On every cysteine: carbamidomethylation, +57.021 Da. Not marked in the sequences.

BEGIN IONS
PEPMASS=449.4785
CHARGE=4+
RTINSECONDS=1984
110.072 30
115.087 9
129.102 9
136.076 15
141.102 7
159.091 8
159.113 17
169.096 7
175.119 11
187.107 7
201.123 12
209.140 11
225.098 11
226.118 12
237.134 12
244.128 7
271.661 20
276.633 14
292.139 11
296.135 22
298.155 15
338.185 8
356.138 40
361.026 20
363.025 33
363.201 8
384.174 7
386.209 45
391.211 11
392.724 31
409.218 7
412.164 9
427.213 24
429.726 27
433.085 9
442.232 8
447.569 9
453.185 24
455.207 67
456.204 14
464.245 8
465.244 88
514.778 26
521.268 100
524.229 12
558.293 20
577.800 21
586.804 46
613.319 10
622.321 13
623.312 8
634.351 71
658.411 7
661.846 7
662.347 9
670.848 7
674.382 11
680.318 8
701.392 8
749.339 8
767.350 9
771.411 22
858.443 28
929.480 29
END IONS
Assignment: AM[Oxidation]HVPAGSVASHLGTTSR [99%]
Monoisotopic mass: 1793.8843 Da
Intensity explained: 77%
Backbone bonds with an ion: 14 of 17
Protein's organism: Homo sapiens
Observed mass: 1793.885 Da
Fragment annotation: 110.072 (imm(H)) | 141.102 (int. PA-CO) | 159.113 (int. SV-CO) | 169.096 (int. PA) | 175.119 (y_1+) | 187.107 (int. SV) | 209.140 (int. HV-CO) | 225.098 (int. SH) | 226.118 (int. PAG) | 237.134 (int. HV) | 244.128 (int. GSV) | 276.633 (b_5++) | 292.139 (b_3-CH4SO+) | 296.135 (int. ASH) | 338.185 (int. SHL) | 356.138 (b_3+) | 363.201 (y_3+) | 384.174 (b_8++) | 386.209 (y_7++) | 391.211 (b_4-CH4SO+) | 409.218 (int. ASHL) | 427.213 (a_4+) | 429.726 (y_8++) | 447.569 (y_14+++) | 455.207 (b_4+) | 464.245 (y_4+) | 465.244 (y_9++) | 514.778 (y_10++) | 521.268 (y_5+) | 558.293 (y_11++) | 577.800 (y_12-H2O++) | 586.804 (y_12++) | 613.319 (y_13-H2O++) | 622.321 (y_13++) | 634.351 (y_6+) | 661.846 (y_14-H2O++) | 662.347 (y_14-H2O++ 13C) | 670.848 (y_14++) | 680.318 (b_7+) | 749.339 (b_8-H2O+) | 767.350 (b_8+) | 771.411 (y_7+) | 858.443 (y_8+) | 929.480 (y_9+)

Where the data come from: organism=Homo sapiens. Dissociation method: HCD.